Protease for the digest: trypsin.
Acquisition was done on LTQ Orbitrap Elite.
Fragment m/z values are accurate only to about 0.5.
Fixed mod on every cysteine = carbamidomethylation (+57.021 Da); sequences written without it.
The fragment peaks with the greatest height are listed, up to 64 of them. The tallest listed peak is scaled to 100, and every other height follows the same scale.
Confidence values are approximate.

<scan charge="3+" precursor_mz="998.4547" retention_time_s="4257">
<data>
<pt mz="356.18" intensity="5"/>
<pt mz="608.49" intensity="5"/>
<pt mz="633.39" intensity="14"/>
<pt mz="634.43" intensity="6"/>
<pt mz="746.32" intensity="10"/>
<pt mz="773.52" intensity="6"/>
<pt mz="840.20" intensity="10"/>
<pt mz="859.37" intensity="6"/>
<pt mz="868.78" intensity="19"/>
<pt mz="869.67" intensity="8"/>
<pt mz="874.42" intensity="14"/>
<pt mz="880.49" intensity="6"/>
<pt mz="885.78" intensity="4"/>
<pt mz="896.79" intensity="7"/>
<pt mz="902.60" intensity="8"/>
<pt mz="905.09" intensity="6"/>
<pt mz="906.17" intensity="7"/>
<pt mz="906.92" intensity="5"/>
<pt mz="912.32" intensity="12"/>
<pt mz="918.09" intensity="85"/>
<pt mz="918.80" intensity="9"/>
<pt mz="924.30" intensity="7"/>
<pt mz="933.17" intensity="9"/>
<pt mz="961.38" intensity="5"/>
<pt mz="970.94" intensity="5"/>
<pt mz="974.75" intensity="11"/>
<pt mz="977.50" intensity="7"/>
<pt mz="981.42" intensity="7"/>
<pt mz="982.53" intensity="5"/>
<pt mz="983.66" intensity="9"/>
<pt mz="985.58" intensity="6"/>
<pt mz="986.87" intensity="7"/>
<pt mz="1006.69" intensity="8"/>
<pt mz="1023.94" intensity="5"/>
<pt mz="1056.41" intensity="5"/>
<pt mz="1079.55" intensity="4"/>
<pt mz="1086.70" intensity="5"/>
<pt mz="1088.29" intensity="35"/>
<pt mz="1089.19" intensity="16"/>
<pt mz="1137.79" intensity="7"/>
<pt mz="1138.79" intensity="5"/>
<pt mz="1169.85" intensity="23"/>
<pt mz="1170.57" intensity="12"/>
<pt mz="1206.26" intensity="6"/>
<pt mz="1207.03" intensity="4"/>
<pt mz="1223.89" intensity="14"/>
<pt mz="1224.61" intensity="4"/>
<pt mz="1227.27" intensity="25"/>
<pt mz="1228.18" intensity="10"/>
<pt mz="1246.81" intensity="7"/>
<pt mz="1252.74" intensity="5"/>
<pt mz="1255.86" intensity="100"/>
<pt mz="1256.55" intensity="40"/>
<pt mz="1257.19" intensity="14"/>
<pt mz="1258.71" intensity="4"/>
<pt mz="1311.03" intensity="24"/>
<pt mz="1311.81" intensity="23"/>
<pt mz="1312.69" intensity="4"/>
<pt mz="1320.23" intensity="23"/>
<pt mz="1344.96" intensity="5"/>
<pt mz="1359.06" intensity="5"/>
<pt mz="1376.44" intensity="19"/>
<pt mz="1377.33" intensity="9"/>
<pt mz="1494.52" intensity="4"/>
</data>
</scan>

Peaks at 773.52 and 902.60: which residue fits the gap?
Delta = 129.08; match: glutamate (E) (residue mass 129.04).

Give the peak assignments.
773.52 (y(7)) | 902.60 (y(8)) | 1086.70 (y(10)) | 608.49 (y(11)^2) | 746.32 (y(13)^2) | 840.20 (y(15)^2) | 868.78 (y(16)^2) | 933.17 (y(17)^2) | 1006.69 (y(18)^2) | 1088.29 (y(19)^2) | 1169.85 (y(20)^2) | 1227.27 (y(21)^2) | 1255.86 (y(22)^2) | 1376.44 (y(24)^2) | 918.09 (y(24)^3) | 356.18 (b(3)) | 1258.71 (b(10)) | 1170.57 (b(20)-18^2) | 1311.03 (y(23)-17^2 or y(23)-18^2)

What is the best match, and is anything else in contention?
  LELQGDYYM[Oxidation]EGGMFQEALEHYGVVAK [85%]
  LELQGDYYMEGGM[Oxidation]FQEALEHYGVVAK [5%]

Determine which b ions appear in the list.
b3 and b10.

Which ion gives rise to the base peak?
Assignment for m/z 1255.86: y(22)^2, i.e. the last 22 residues (GDYYMEGGMFQEALEHYGVVAK), charge 2+.